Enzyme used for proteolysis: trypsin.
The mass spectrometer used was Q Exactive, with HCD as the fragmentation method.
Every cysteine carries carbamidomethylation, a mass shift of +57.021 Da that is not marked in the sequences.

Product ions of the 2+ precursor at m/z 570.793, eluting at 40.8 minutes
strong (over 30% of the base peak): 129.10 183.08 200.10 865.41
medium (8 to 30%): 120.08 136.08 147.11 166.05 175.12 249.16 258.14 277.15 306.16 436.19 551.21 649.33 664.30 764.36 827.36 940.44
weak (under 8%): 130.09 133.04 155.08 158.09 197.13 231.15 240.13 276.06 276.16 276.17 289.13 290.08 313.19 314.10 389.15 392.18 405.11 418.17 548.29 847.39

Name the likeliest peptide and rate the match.
FKTDTLEMR, probability 0.99

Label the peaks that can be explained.
immonium F at 120.08, y1-NH3 at 158.09, y1 at 175.12, b2 at 276.17, y2-NH3 at 289.13, y2 at 306.16, y3-NH3 at 418.17, y4 at 548.29, y5 at 649.33, y6 at 764.36, y7-H2O at 847.39, y7 at 865.41
Further peaks fit a co-eluting peptide: AQLYIDCEK, charge 2, m/z 570.27; its peaks: y1 at 147.11, b2 at 200.10, y2 at 276.16, b3 at 313.19, y3 at 436.19, y4 at 551.21, y5 at 664.30, y6 at 827.36, y7 at 940.44